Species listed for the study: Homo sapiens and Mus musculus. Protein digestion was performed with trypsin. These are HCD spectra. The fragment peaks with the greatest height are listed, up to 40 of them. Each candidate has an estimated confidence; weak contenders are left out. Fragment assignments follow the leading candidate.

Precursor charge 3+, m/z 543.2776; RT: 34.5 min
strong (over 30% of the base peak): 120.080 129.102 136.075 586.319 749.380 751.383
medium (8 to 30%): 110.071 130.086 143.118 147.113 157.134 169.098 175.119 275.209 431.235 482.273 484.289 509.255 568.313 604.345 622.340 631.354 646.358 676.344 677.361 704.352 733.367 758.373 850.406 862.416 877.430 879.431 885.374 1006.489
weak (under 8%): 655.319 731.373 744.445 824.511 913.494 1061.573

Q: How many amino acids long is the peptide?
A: Peptide length = 14 residues.

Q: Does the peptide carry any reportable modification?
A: No, there is none to report.

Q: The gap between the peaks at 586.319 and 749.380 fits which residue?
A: The residue matching the gap of 163.061 is tyrosine (Y), residue mass 163.063.

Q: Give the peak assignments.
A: y1 at 147.11, y2 at 275.21, y4 at 509.26, y5 at 622.34, y6 at 751.38, y7 at 879.43, b6 at 586.32, b7 at 749.38, b8 at 877.43, b9 at 1006.49, y1-H2O at 129.10, y1-NH3 at 130.09, y6-H2O at 733.37, y7-NH3 at 862.42, b2-NH3 at 169.10, b6-H2O at 568.31, b7-H2O at 731.37, Y immonium at 136.08

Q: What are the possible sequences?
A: KGIEGTYQELCMKK [99%]

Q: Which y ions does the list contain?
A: y1, y2, y4, y5, y6 and y7.

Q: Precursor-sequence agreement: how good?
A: The m/z calculates to 543.2776, so the error is 0.0 ppm.

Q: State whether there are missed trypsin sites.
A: The missed-cleavage count is 2, with no cut after K1 and K13.

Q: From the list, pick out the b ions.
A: b6, b7, b8 and b9.